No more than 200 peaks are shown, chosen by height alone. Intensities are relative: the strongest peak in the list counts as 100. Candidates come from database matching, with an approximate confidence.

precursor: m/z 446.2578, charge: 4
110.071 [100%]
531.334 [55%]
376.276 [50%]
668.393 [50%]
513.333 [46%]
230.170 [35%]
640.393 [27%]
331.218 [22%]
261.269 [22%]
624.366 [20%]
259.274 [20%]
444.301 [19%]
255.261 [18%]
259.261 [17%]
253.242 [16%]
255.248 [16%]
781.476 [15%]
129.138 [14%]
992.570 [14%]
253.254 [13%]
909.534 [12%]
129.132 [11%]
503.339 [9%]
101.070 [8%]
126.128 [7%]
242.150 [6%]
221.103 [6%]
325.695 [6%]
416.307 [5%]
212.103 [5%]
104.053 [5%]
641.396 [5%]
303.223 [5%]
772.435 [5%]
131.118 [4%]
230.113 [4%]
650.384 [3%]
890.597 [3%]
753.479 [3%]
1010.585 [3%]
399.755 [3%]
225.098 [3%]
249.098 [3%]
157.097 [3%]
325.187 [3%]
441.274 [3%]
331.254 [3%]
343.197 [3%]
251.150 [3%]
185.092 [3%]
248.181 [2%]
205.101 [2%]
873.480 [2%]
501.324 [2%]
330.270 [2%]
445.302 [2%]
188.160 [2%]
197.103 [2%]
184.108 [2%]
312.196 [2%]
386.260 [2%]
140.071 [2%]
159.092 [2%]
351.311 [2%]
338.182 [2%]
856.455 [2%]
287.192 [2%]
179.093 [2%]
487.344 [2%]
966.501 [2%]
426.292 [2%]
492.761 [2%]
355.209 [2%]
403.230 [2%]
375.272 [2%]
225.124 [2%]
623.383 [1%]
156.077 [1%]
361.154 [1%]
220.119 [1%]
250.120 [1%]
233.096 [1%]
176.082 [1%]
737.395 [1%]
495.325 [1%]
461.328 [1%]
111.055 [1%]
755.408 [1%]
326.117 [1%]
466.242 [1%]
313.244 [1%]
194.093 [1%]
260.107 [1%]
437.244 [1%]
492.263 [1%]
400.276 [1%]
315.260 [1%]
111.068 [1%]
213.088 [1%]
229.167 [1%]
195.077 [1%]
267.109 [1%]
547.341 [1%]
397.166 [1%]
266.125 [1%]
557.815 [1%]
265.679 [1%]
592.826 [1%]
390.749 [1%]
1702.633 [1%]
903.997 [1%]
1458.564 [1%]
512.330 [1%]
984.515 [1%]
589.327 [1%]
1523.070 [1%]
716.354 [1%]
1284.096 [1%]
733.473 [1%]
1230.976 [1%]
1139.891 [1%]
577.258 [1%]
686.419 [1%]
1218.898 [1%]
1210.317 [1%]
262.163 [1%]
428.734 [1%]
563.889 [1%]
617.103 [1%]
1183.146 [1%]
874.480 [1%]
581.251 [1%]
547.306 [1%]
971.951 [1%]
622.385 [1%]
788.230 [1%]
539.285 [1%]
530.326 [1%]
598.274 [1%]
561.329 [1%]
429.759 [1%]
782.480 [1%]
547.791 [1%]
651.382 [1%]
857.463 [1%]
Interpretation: [TMT6plex]-TLSHLQTMQHK[TMT6plex]
P(correct): 0.90
Backbone bonds with an ion: 9 of 10; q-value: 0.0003; Precursor neutral mass: 1781.002 Da; Order taken from the database: M8-Q9
Identified fragments: 101.070 (Imm-Q), 104.053 (Imm-M), 110.071 (Imm-H), 126.128 (reporter ion), 129.132 (reporter ion), 129.138 (reporter ion), 197.103 (internal SH-28), 205.101 (internal TM-28), 212.103 (internal QT-18), 225.098 (internal SH), 230.113 (internal QT), 230.170 (intact tag), 233.096 (internal TM), 242.150 (internal LQ), 251.150 (internal HL), 260.107 (internal MQ), 266.125 (internal QH), 303.223 (a1), 325.187 (internal LQT-18), 325.695 (b4-18^2), 331.218 (b1), 338.182 (internal LSH), 343.197 (internal LQT), 361.154 (internal QTM), 376.276 (y1), 397.166 (internal MQH), 416.307 (a2), 426.292 (b2-18), 428.734 (y5-17^2), 437.244 (y5^2), 444.301 (b2), 445.302 (b2 iso1), 466.242 (internal SHLQ), 492.263 (y6-18^2), 492.761 (y6-17^2), 495.325 (y2-18), 503.339 (a3), 513.333 (y2), 531.334 (b3), 557.815 (y7^2), 623.383 (y3-18), 624.366 (y3-17), 650.384 (b4-18), 651.382 (b4-18 iso1), 668.393 (b4), 753.479 (a5), 755.408 (y4-17), 772.435 (y4), 781.476 (b5), 782.480 (b5 iso1), 856.455 (y5-17), 857.463 (y5-17 iso1), 873.480 (y5), 874.480 (y5 iso1), 909.534 (b6), 984.515 (y6-17), 992.570 (b7-18), 1010.585 (b7)

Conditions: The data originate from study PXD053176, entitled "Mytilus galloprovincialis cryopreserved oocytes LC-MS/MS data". Species sampled: Mytilus galloprovincialis. Experimental condition: material: oocytes; multiplexed conditions: seawater control, DMSO 1.5 M, ethylene glycol 1.5 M, each cryoprotectant with flash freezing or monitored slow freezing; fraction: 7. Proteins were cut into peptides with trypsin. Spectra from LTQ Orbitrap Elite.